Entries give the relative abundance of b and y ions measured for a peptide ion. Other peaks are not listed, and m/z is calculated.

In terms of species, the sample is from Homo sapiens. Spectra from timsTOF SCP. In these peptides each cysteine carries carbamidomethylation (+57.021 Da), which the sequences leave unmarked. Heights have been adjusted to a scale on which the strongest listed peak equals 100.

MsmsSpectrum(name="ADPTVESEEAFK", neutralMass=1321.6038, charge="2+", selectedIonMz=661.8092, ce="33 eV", mz=[294.181, 365.218, 385.172, 484.240, 494.261, 613.283, 623.304, 700.315, 710.336, 839.378, 938.447, 958.400, 1039.494, 1136.547], intensity=[80, 36, 71, 100, 77, 51, 41, 60, 34, 55, 74, 39, 82, 28], annotation=["y2", "y3", "b4", "b5", "y4", "b6", "y5", "b7", "y6", "y7", "y8", "b9", "y9", "y10"])

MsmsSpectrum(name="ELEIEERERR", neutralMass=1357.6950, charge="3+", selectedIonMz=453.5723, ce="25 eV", mz=[373.207, 437.728, 494.270, 558.791, 592.799, 615.333, 616.364], intensity=[100, 64, 42, 54, 40, 46, 38], annotation=["y5++", "y6++", "y7++", "y8++", "b9++", "y9++", "y4"])

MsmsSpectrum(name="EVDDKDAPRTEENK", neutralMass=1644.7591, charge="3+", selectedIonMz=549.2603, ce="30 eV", mz=[261.156, 390.198, 437.225, 459.172, 472.743, 519.241, 530.257, 564.270, 587.267, 594.304, 620.289, 628.791, 651.818, 693.313, 702.294, 709.331, 750.334, 758.866, 776.390, 873.442, 944.480, 1059.506], intensity=[21, 20, 30, 22, 52, 21, 100, 33, 23, 71, 41, 27, 47, 81, 14, 61, 42, 30, 24, 36, 31, 33], annotation=["y2", "y3", "y7++", "b4", "y8++", "y4", "y9++", "b10++", "b5", "y10++", "y5", "b11++", "y11++", "b12++", "b6", "y12++", "b13++", "y13++", "y6", "y7", "y8", "y9"])

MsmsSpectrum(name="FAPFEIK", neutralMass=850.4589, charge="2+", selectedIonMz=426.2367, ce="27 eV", mz=[219.113, 260.197, 389.239, 536.308, 633.361, 704.398], intensity=[70, 40, 56, 100, 94, 65], annotation=["b2", "y2", "y3", "y4", "y5", "y6"])

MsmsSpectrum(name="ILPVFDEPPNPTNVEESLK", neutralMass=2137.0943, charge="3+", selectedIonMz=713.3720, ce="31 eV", mz=[347.229, 508.767, 570.365, 605.314, 662.841, 685.392, 704.383, 727.362, 814.435, 818.425, 858.410, 911.487, 919.473, 956.470, 1016.526, 1122.583, 1130.569], intensity=[23, 59, 58, 5, 100, 52, 43, 58, 35, 22, 57, 11, 34, 39, 28, 29, 29], annotation=["y3", "y9++", "b5", "y5", "y12++", "b6", "y6", "y13++", "b7", "y7", "y15++", "b8", "y8", "y17++", "y9", "b10", "y10"])

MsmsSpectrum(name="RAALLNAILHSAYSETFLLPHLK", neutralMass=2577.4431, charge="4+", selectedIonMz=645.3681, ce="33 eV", mz=[412.267, 494.309, 549.321, 607.393, 616.367, 639.394, 697.899, 710.431, 720.477, 823.515, 856.460], intensity=[41, 39, 41, 35, 97, 6, 99, 30, 55, 7, 100], annotation=["b4", "y4", "y9++", "y5", "b12++", "b6", "b13++", "b7", "y6", "b8", "b16++"])

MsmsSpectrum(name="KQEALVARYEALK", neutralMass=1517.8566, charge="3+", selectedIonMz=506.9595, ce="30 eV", mz=[331.234, 386.203, 390.224, 448.769, 457.241, 460.277, 475.277, 531.819, 567.338, 570.325, 594.822, 623.340, 630.341, 631.859, 686.883, 695.888, 850.478, 949.547, 1062.631, 1133.668], intensity=[50, 63, 88, 56, 46, 36, 55, 60, 100, 67, 64, 74, 71, 70, 64, 66, 48, 37, 17, 29], annotation=["y3", "b3", "y6++", "b8++", "b4", "y4", "y8++", "y9++", "y10++", "b5", "b10++", "y5", "b11++", "y11++", "b12++", "y12++", "y7", "y8", "y9", "y10"])

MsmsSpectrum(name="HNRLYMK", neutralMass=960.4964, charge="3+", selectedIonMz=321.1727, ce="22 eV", mz=[261.151, 342.682, 408.203, 408.210, 412.726, 441.217, 521.294, 554.301, 684.358, 710.402], intensity=[100, 77, 59, 63, 56, 30, 44, 42, 51, 37], annotation=["b4++", "b5++", "b6++", "b3", "y6++", "y3", "b4", "y4", "b5", "y5"])

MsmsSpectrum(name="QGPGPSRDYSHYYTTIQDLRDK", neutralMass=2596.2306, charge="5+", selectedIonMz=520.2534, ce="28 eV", mz=[266.166, 323.680, 387.709, 418.241, 444.251, 494.775, 531.325, 545.299, 626.830, 646.352, 774.410, 795.374, 887.495, 1089.590], intensity=[72, 72, 62, 64, 28, 97, 87, 83, 37, 53, 100, 40, 37, 26], annotation=["y4++", "y5++", "y6++", "y3", "y7++", "y8++", "y4", "y9++", "y10++", "y5", "y6", "b8", "y7", "y9"])

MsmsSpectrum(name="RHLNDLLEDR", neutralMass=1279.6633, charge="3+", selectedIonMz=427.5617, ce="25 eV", mz=[294.167, 318.664, 407.251, 419.188, 521.294, 532.273, 636.321, 645.357, 749.405, 760.384, 874.427], intensity=[31, 100, 38, 66, 30, 60, 64, 4, 35, 14, 26], annotation=["b2", "b5++", "b3", "y3", "b4", "y4", "b5", "y5", "b6", "y6", "y7"])

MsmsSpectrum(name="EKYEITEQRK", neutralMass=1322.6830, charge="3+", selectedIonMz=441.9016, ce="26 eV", mz=[303.214, 331.185, 387.727, 421.208, 431.272, 452.248, 533.780, 550.251, 560.315, 597.828, 661.363, 774.447, 903.489], intensity=[39, 53, 64, 51, 56, 100, 52, 34, 82, 98, 71, 41, 66], annotation=["y2", "y5++", "y6++", "b3", "y3", "y7++", "y8++", "b4", "y4", "y9++", "y5", "y6", "y7"])

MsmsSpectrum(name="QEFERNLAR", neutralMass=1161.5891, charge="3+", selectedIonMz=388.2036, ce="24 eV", mz=[315.196, 359.240, 379.717, 453.251, 473.283, 494.746, 517.773], intensity=[27, 42, 97, 100, 20, 7, 46], annotation=["y5++", "y3", "y6++", "y7++", "y4", "b8++", "y8++"])